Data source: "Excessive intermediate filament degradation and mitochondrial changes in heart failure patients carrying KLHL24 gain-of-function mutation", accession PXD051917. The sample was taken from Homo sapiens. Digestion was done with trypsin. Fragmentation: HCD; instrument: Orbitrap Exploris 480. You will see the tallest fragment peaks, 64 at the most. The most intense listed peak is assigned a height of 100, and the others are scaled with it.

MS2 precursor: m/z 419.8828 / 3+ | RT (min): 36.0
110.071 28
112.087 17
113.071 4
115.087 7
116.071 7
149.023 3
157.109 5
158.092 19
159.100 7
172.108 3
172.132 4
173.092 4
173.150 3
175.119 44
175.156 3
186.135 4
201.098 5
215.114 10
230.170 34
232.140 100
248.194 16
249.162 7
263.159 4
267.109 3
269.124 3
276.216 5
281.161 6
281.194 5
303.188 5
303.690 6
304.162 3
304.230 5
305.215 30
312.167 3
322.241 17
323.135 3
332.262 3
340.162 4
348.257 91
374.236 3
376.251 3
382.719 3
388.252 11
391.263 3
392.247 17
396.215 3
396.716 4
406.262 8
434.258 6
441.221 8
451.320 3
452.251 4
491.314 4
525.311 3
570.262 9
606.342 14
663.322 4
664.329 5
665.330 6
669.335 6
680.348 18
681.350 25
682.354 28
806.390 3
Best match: [+304.2071]-M[+15.9949]HVEHER
How sure: firm, 99%
Elemental formula: C46[13C]7H85N15[15N]2O16S | Monoisotopic mass: 1256.6256 Da | Error: +0.7 ppm | Share of listed intensity explained: 25% | Bond coverage: 6 of 6 | Taxon: Homo sapiens
Interpreted peaks: y1 at 175.119, cleaved tag at 305.215, immonium H at 110.071, y1-NH3 at 158.092, immonium R-NH3 at 112.087, y4 at 570.262, y3 at 441.221, y5 at 669.335, y1-H2O at 157.109, b1 at 452.251, y2 at 304.162, b2-CH4SO at 525.311, y6 at 806.390